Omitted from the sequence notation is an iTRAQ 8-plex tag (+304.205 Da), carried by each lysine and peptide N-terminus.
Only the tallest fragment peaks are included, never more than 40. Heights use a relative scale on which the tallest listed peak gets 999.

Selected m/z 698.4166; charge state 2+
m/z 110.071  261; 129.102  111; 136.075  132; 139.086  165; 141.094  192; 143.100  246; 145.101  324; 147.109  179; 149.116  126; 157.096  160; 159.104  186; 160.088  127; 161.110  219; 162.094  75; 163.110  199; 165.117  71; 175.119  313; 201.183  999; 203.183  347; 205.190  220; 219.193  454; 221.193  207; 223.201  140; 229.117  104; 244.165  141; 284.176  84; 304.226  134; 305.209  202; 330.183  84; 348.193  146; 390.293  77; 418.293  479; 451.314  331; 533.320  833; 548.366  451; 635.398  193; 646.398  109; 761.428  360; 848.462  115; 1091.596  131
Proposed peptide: IDLDSPK [0.99]
Modifications: only the fixed ones; Theoretical neutral mass: 1394.8231 Da; Cleavages seen: 6 of 6; From protein: Iron-binding zinc finger CDGSH type domain-containing protein (PTTT1_LOCUS25756, A0A8J9SAA9); Taxon: Phaeodactylum tricornutum; Precursor neutral mass: 1394.819 Da; Order not fixed by the main ion series: none
Fragment matches:
y1: 451.314
y2: 548.366
y3: 635.398
b1: 418.293
b2: 533.320
b3: 646.398
b4: 761.428
b5: 848.462
tag ion: 305.209

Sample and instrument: The sample is from Phaeodactylum tricornutum. Recorded for this sample: material: cells. Proteins were subjected to digestion with trypsin. Note that the instrument was LTQ Orbitrap Velos.